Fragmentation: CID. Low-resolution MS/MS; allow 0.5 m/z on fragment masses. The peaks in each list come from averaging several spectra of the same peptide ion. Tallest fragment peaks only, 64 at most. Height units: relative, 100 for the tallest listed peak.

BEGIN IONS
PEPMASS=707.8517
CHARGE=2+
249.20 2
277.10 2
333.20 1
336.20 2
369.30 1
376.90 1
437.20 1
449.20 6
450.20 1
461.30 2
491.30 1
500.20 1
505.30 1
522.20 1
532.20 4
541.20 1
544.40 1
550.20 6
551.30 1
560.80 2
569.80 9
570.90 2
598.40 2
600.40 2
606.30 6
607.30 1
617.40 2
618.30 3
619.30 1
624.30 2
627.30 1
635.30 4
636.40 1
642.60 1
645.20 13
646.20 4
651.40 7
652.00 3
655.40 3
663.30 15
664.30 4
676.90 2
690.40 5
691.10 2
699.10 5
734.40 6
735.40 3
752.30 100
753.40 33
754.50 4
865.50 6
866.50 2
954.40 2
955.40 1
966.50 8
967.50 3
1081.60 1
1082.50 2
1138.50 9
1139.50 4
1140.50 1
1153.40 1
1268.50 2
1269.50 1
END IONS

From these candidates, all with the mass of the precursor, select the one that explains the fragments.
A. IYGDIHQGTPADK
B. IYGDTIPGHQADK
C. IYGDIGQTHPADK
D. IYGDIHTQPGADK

Answer: B

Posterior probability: 99%
Fragment annotation: y3 333.20 | b4 449.20 | b4 isotope 450.20 | b5-H2O 532.20 | b5 550.20 | b5 isotope 551.30 | y11^2+ 569.80 | y5 598.40 | a6 635.30 | b6-H2O 645.20 | b6-H2O isotope 646.20 | y12^2+ 651.40 | y6 655.40 | b6 663.30 | b6 isotope 664.30 | y7-H2O 734.40 | y7 752.30 | y7 isotope 753.40 | y8 865.50 | y8 isotope 866.50 | b9 954.40 | b9 isotope 955.40 | y9 966.50 | y9 isotope 967.50 | y11 1138.50 | y11 isotope 1139.50 | b12 1268.50 | b12 isotope 1269.50